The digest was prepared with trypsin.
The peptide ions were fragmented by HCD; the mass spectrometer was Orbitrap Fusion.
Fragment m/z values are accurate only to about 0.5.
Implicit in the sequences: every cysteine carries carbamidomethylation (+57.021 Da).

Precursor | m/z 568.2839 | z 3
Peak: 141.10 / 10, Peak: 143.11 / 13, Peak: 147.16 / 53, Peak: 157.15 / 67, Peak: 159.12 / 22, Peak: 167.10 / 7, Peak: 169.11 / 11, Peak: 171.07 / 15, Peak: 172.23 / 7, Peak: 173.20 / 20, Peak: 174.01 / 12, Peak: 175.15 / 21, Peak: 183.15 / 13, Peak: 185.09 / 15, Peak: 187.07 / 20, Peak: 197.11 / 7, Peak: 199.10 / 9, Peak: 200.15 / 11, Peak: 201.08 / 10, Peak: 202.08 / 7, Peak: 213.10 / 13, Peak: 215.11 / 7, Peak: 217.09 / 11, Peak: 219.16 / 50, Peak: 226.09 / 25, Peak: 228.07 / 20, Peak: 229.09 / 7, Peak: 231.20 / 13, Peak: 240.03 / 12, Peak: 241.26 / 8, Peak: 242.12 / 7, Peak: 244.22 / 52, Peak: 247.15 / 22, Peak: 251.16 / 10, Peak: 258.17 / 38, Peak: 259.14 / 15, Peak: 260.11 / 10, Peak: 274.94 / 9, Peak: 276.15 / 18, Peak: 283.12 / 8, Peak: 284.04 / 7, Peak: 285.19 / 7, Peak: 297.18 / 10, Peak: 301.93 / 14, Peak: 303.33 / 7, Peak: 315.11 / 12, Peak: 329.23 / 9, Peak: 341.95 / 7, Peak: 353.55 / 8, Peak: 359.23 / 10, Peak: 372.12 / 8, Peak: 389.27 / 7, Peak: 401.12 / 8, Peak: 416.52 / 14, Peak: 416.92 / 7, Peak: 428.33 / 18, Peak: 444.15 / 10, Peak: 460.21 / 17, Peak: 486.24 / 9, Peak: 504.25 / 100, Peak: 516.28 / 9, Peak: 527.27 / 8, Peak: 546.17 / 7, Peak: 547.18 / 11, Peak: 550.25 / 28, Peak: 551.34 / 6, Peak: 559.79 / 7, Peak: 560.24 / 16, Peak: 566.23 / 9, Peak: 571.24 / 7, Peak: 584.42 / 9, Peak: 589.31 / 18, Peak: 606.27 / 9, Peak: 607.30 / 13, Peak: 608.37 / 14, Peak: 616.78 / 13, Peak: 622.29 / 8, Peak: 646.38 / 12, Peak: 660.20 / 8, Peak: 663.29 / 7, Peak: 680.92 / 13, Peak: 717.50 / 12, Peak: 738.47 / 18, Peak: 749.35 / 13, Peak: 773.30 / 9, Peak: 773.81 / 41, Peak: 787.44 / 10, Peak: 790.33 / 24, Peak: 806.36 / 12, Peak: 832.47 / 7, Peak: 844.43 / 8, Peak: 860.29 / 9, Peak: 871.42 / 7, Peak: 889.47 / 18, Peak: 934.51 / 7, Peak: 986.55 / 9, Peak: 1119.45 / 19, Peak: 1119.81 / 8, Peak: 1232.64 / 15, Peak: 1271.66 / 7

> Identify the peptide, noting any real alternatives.
GVADKIGDDDKEAIEK (confidence 99%)

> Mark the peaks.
[(147.16, "y1"), (157.15, "b2"), (200.15, "a3"), (228.07, "b3"), (258.17, "y2-H2O"), (276.15, "y2"), (359.23, "y6++"), (389.27, "y3"), (416.92, "y7++"), (460.21, "y4"), (560.24, "y10++"), (566.23, "b6-H2O"), (571.24, "y5-H2O"), (584.42, "b6"), (589.31, "y5"), (616.78, "y11++"), (622.29, "b12++"), (680.92, "y12++"), (717.50, "y6"), (738.47, "y13++"), (773.81, "y14++"), (832.47, "y7"), (871.42, "b9"), (986.55, "b10"), (1119.45, "y10"), (1232.64, "y11")]

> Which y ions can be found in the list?
y1, y2, y3, y4, y5, y6, y7, y10, y11, y12, y13 and y14.